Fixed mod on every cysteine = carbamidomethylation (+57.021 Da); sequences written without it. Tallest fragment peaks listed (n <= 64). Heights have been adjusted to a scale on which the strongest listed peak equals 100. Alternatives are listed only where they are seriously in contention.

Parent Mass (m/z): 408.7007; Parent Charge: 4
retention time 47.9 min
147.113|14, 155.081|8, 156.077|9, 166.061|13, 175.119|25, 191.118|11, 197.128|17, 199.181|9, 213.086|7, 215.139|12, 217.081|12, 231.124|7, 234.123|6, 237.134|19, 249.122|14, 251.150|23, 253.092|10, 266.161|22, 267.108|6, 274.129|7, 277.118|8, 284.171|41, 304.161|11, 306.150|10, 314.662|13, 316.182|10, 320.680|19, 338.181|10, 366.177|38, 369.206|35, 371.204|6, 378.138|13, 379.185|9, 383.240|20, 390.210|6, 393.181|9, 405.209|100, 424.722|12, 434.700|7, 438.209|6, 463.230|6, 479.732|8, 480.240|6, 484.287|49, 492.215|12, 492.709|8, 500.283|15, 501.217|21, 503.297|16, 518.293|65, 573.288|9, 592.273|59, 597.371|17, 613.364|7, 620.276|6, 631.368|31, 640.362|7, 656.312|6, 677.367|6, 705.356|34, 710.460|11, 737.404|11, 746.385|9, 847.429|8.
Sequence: (carb)-KHEAFETDFTVHK
Match confidence: 0.99
Next best: -
PTMs: carbamylation on the N-terminus | Elemental formula: C73H106N20O23 | Precursor mass error: -0.2 ppm | Bonds covered: 9 of 12 | Precursor neutral mass: 1630.774 Da
Peak annotations:
147.113|14 = y(1)+, 155.081|8 = n/a, 156.077|9 = n/a, 166.061|13 = n/a, 175.119|25 = n/a, 191.118|11 = n/a, 197.128|17 = n/a, 199.181|9 = n/a, 213.086|7 = n/a, 215.139|12 = n/a, 217.081|12 = n/a, 231.124|7 = n/a, 234.123|6 = n/a, 237.134|19 = n/a, 249.122|14 = n/a, 251.150|23 = n/a, 253.092|10 = n/a, 266.161|22 = y(2)-H2O+, 267.108|6 = n/a, 274.129|7 = n/a, 277.118|8 = n/a, 284.171|41 = y(2)+, 304.161|11 = n/a, 306.150|10 = n/a, 314.662|13 = n/a, 316.182|10 = y(5)++, 320.680|19 = n/a, 338.181|10 = int(TVH), 366.177|38 = n/a, 369.206|35 = n/a, 371.204|6 = n/a, 378.138|13 = n/a, 379.185|9 = n/a, 383.240|20 = y(3)+, 390.210|6 = n/a, 393.181|9 = b(6)++, 405.209|100 = n/a, 424.722|12 = n/a, 434.700|7 = b(7)-H2O++, 438.209|6 = b(3)+, 463.230|6 = n/a, 479.732|8 = y(8)-H2O++, 480.240|6 = n/a, 484.287|49 = y(4)+, 492.215|12 = b(4)-NH3+, 492.709|8 = b(8)-NH3++, 500.283|15 = n/a, 501.217|21 = b(8)++, 503.297|16 = n/a, 518.293|65 = n/a, 573.288|9 = n/a, 592.273|59 = n/a, 597.371|17 = n/a, 613.364|7 = n/a, 620.276|6 = n/a, 631.368|31 = n/a, 640.362|7 = n/a, 656.312|6 = b(5)+, 677.367|6 = n/a, 705.356|34 = n/a, 710.460|11 = n/a, 737.404|11 = n/a, 746.385|9 = y(6)+, 847.429|8 = y(7)+.

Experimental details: Organism of origin: Homo sapiens. Proteins were proteolysed with trypsin. Spectra were acquired by HCD fragmentation.